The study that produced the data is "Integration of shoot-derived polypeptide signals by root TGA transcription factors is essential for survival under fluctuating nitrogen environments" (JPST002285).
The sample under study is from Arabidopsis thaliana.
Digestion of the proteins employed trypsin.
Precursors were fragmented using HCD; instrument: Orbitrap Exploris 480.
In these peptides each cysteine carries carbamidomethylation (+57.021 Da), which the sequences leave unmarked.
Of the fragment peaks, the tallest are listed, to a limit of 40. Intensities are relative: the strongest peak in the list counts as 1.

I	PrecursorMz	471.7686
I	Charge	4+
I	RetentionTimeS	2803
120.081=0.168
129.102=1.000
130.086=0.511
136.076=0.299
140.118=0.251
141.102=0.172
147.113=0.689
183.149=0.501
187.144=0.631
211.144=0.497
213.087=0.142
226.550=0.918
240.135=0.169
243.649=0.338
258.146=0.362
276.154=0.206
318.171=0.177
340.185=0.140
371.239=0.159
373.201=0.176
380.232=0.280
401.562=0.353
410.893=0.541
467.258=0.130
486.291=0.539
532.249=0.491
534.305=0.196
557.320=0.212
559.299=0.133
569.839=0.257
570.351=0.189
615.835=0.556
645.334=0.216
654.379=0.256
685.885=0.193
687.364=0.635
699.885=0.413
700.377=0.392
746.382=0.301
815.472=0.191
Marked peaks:
* 129.102 = y1-H2O+
* 130.086 = y1-NH3+
* 136.076 = immonium Y
* 147.113 = y1+
* 187.144 = a2+
* 371.239 = b3+
* 380.232 = y10+++
* 532.249 = int(RYPD)
* 534.305 = b4+
* 557.320 = y14+++
* 569.839 = y10++
* 687.364 = y6+
* 746.382 = b6+
* 815.472 = y7+
ID: TIRYPDPLIKPNDTIK
Reliability: strong, 90%
Modifications: none
Formula: C86H142N22O25
Error: -3.4 ppm
Intensity explained: 42%
Order not fixed by the main ion series: T1-I2, P5-D6, P7-I9, P11-I15